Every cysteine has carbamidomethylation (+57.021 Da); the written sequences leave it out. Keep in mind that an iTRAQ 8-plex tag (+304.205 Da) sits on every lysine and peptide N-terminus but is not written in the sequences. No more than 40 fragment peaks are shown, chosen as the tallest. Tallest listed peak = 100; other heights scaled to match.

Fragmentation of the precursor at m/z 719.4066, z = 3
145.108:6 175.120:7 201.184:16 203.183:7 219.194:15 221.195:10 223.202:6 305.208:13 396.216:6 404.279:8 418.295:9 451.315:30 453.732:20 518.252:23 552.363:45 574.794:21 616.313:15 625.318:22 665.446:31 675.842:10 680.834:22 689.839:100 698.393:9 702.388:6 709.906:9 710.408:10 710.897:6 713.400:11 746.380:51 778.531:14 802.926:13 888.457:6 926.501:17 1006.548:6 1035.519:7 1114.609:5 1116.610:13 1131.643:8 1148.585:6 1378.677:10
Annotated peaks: 451.315 y1; 552.363 y2; 665.446 y3; 778.531 y4; 396.216 b4 2+; 453.732 b5 2+; 518.252 b6 2+; 1148.585 b7; 574.794 b7 2+; 625.318 b8 2+; 1378.677 b9; 689.839 b9 2+; 746.380 b10 2+; 802.926 b11 2+; 616.313 b8-H2O 2+; 680.834 b9-H2O 2+; 713.400 p-H2O 3+
Call: SRQDDELTELLTK, probability 99%
Mods: only the fixed ones | Chemical formula: C78[13C]14H158N24[15N]2O32 | Error: +1.6 ppm | Intensity explained: 68% | Bond coverage: 9 of 12 | Source protein: Uncharacterized protein (PTTT1_LOCUS51693, A0A8J9SXA9) | Position in protein: 6-18 | Precursor neutral mass: 2155.198 Da | Residues the ladder does not order: S1-D4

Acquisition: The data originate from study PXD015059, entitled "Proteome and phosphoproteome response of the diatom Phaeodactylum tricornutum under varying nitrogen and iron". Sample species: Phaeodactylum tricornutum. Recorded for this sample: material: cells. Digest: trypsin. The mass spectrometer used for acquisition was LTQ Orbitrap Velos.